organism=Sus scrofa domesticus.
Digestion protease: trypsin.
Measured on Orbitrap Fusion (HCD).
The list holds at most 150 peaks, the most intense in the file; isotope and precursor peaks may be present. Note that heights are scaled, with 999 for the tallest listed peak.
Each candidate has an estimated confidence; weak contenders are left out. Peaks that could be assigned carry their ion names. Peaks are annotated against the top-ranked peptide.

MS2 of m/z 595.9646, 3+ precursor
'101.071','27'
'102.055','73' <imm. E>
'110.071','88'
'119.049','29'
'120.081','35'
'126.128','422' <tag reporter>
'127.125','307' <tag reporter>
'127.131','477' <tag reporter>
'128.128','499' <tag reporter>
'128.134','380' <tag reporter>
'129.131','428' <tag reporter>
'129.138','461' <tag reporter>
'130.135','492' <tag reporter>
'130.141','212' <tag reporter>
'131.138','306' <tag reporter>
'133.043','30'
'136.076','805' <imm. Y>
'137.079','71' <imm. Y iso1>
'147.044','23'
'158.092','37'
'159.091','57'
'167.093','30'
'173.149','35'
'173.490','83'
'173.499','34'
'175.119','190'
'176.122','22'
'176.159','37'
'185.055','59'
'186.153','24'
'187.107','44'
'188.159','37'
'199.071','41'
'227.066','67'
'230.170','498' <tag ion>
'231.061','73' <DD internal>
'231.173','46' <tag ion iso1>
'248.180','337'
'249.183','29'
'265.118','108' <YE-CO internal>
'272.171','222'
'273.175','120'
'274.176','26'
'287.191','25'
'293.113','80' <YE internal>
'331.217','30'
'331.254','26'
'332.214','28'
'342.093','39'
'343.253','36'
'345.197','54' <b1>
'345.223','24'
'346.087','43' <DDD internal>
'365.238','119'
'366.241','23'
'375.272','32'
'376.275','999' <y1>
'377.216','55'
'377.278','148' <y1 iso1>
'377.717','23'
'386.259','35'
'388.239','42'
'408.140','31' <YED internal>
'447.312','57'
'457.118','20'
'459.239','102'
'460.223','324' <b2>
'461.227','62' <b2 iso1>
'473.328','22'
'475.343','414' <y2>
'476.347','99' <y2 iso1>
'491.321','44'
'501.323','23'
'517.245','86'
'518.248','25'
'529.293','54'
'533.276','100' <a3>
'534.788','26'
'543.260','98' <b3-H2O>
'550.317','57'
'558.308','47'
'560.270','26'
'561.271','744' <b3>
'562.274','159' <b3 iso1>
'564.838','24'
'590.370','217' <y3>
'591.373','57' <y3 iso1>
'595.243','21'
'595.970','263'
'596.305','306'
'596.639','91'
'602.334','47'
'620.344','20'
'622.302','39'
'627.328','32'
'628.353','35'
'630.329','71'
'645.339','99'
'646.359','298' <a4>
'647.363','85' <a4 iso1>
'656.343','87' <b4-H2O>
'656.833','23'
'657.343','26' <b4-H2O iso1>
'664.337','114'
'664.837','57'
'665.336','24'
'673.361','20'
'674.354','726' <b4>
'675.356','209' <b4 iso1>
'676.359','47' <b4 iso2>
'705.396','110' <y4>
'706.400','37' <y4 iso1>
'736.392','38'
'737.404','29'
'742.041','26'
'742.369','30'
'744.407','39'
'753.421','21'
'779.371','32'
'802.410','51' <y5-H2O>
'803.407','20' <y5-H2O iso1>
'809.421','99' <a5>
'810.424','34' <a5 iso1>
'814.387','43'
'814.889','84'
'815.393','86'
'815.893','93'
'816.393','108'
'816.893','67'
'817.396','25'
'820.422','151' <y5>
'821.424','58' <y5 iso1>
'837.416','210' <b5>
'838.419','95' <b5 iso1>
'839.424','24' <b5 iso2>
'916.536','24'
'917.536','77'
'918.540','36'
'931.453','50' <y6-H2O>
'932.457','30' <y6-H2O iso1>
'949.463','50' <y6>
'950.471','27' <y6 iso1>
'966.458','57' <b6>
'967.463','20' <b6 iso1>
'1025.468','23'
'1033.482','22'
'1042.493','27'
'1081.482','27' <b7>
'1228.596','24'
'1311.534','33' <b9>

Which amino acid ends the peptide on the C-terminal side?
K = lysine.

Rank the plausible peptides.
(+229.16)-DDTIYEDDDVK(+229.16) (almost certain)